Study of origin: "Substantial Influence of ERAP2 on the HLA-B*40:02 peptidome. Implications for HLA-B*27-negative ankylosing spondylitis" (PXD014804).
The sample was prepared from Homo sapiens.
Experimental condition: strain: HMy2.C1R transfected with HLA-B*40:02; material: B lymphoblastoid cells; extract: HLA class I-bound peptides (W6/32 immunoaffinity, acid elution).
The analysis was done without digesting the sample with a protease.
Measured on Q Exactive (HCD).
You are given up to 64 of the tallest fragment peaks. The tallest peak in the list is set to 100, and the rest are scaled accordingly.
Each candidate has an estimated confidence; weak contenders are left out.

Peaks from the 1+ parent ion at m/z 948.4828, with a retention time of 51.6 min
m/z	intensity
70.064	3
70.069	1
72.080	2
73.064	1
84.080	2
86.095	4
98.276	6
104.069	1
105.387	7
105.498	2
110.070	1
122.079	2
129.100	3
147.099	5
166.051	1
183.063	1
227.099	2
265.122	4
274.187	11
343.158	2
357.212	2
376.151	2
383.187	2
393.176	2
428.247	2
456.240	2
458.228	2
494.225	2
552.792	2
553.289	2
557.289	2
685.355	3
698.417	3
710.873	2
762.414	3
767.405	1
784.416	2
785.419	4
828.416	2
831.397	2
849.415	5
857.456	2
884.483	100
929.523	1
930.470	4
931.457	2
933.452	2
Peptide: GEM(+15.99)IIDRV, probability 90%
Mods: oxidation on M3; Mass error: +1.0 ppm; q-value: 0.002; Protein: mRNA-capping enzyme (RNGTT, O60942); Protein's organism: Homo sapiens; Neutral mass: 947.476 Da; Order not fixed by the main ion series: G1-E2, M3-D6
Explained peaks: 72.080 -> imm V, 86.095 -> imm L/I, 274.187 -> y2, 698.417 -> y6-CH4SO, 762.414 -> y6, 767.405 -> b7-CH4SO, 831.397 -> b7, 884.483 -> prec-CH4SO, 930.470 -> prec-H2O, 931.457 -> prec-NH3